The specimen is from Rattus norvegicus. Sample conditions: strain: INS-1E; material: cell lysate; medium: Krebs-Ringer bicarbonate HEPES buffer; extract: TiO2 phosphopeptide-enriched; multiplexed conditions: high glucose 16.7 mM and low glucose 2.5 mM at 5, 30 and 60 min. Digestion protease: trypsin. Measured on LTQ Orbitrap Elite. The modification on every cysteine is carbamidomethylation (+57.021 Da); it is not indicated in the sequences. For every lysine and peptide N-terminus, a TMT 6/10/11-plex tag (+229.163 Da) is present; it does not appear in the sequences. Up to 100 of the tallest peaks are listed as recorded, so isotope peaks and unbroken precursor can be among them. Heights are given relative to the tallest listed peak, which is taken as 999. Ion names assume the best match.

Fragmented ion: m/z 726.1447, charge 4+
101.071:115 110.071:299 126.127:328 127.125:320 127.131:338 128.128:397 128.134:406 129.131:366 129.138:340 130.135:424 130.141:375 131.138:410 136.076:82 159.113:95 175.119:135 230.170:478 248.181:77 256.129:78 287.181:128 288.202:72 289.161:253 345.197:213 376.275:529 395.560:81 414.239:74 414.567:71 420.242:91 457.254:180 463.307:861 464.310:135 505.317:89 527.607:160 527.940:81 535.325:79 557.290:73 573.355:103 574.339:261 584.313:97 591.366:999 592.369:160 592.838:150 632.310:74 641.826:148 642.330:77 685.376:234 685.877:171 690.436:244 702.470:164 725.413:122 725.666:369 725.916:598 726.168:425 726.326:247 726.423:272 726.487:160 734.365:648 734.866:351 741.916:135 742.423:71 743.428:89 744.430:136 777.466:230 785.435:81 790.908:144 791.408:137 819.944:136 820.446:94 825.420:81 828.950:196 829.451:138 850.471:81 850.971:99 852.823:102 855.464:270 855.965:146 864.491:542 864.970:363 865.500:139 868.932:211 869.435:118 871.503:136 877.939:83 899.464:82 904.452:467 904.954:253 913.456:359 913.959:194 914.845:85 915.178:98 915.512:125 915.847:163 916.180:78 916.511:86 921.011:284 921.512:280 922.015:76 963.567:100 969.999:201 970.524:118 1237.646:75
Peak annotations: Imm-Q (101.071), reporter (126.127), reporter (127.125), reporter (127.131), reporter (128.128), reporter (128.134), reporter (129.131), reporter (129.138), reporter (130.135), reporter (130.141), reporter (131.138), intact tag (230.170), y3-H2O++ (287.181), y1 (376.275), y2 (463.307), y2 iso1 (464.310), b6-H3PO4++ (535.325), y3-H2O (573.355), b6++ (584.313), y3 (591.366), y3 iso1 (592.369), b7-H3PO4++ (592.838), b7++ (641.826), b7++ iso1 (642.330), b9-H3PO4++ (685.376), b9-H3PO4++ iso1 (685.877), y4 (690.436), b9++ (734.365), b9++ iso1 (734.866), b10-H3PO4++ (741.916), b10-H3PO4++ iso1 (742.423), y5 (777.466), b11-H3PO4++ (785.435), b10++ (790.908), b10++ iso1 (791.408), b11-H2O++ (825.420), b12-H3PO4++ (828.950), b12-H3PO4++ iso1 (829.451), y6 (864.491), y6 iso1 (865.500), b12-H2O++ (868.932), b12-H2O++ iso1 (869.435), b12++ (877.939), b13-H2O++ (904.452), b13-H2O++ iso1 (904.954), b13++ (913.456), b13++ iso1 (913.959), b14-H3PO4++ (921.011), b14-H3PO4++ iso1 (921.512), b14-H3PO4++ iso2 (922.015), y7 (963.567), b14++ (969.999)
Rank 1: GVS[Phospho]QEKDGQISSAIVSSVQSK 99%
Formula: C112[13C]12H213N29[15N]3O44P | Mass error: +1.1 ppm | Backbone bonds with an ion: 13 of 20